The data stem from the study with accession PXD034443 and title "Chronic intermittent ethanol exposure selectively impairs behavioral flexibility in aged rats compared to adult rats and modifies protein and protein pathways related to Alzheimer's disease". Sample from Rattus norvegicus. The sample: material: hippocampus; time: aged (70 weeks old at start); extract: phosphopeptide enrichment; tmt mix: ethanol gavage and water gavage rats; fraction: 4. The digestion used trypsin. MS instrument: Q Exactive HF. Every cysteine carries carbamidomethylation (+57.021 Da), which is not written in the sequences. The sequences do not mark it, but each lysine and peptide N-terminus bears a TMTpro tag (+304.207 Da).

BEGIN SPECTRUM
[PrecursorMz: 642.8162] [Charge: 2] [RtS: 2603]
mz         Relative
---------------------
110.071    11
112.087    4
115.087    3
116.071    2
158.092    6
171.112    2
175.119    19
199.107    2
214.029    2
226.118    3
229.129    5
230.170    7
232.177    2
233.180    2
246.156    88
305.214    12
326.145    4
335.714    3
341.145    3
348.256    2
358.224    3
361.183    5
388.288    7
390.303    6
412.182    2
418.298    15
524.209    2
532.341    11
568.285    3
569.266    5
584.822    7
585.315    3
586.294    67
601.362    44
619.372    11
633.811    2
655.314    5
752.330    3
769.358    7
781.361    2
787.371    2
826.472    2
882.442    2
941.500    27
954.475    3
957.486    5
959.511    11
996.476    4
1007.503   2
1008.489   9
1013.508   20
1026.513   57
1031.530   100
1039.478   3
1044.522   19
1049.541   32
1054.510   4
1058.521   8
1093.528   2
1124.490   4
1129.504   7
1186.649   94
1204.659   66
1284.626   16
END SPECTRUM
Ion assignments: 175.119 -> y1; 246.156 -> y2; 361.183 -> y3; 586.294 -> y5; 418.298 -> b1; 532.341 -> b2; 1039.478 -> b6; 158.092 -> y1-NH3; 229.129 -> y2-NH3; 568.285 -> y5-H2O; 569.266 -> y5-NH3; 655.314 -> y6-H3PO4; 769.358 -> y7-H3PO4; 601.362 -> b3-H3PO4; 826.472 -> b5-H3PO4; 941.500 -> b6-H3PO4; 390.303 -> a1; 633.811 -> precursor-H2O++; 1284.626 -> precursor; 341.145 -> int(PQD); 412.182 -> int(PQDA); 112.087 -> imm R-NH3; 305.214 -> tag ion
Peptide: LNS(ph)PQDAR (confidence 0.99)
PTMs: phosphorylation on S3; Chemical formula: C44[13C]7H87N14[15N]2O20P; Mass error: -1.3 ppm; Intensity explained: 40%; Cleavages seen: 6 of 7; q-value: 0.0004; Observed mass: 1283.618 Da; Order not shown by the fragments: P4-Q5